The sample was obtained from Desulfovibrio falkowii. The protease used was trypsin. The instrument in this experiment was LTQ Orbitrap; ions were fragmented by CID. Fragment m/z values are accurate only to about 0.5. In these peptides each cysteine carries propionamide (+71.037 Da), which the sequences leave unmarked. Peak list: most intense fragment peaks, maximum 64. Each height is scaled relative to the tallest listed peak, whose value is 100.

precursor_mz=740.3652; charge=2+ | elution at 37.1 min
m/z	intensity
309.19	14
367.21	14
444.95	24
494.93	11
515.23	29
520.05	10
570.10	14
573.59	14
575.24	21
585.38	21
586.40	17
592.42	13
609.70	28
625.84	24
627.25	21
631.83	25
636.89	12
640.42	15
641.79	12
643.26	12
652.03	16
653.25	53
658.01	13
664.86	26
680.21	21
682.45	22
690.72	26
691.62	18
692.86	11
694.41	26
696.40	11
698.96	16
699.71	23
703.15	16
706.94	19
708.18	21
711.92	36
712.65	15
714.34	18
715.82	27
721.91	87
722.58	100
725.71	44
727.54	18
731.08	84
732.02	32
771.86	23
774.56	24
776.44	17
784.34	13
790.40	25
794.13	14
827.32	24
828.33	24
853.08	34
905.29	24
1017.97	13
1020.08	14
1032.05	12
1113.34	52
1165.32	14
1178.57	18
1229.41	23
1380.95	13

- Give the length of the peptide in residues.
  A total of 13 residues.

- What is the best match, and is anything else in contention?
  KVAYLHDNGDYGK
Reliability: 95%
Other candidates: none close

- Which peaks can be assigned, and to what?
  367.21 (y3) | 575.24 (b5) | 653.25 (y6) | 694.41 (b6-H2O) | 731.08 (p-H2O^2) | 827.32 (b7) | 905.29 (y8) | 1113.34 (b10)

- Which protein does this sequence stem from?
  Branched-chain amino acid ABC transporter substrate-binding protein (Defa_08580, A0ABQ0E7C3), residues 165 to 177.

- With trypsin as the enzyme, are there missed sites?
  Missed after K1; count 1.

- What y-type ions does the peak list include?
  y3, y6 and y8.

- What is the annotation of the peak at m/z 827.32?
  You are looking at b7 at m/z 827.32, which corresponds to the first 7 residues (KVAYLHD), charge 1+.